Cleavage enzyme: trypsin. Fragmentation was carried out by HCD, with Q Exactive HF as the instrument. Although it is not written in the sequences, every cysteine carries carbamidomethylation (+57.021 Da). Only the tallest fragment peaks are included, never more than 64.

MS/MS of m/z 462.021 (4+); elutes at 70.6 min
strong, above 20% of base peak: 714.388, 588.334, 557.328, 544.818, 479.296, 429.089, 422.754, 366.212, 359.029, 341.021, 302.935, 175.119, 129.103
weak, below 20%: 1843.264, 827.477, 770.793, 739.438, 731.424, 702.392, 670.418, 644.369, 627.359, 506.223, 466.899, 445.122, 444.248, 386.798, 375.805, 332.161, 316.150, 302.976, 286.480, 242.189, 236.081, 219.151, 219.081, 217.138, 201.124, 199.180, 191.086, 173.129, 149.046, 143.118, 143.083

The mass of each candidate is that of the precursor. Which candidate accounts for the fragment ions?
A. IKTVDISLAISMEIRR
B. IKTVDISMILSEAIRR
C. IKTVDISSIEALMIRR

(B)
The counts of b and y ions that match are 7 for A, 11 for B and 7 for C.

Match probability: 0.99
Matched peaks: 173.129 = TV-CO internal; 175.119 = y1; 191.086 = SM-CO internal; 201.124 = TV internal; 219.081 = SM internal; 242.189 = b2; 316.150 = TVD internal; 366.212 = y6²⁺; 422.754 = y7²⁺; 444.248 = KTVD internal; 479.296 = y8²⁺; 544.818 = y9²⁺; 557.328 = b5; 588.334 = y10²⁺; 627.359 = y5-NH3; 670.418 = b6; 702.392 = y12²⁺; 714.388 = y6-NH3; 731.424 = y6; 739.438 = b7-H2O; 827.477 = y7-NH3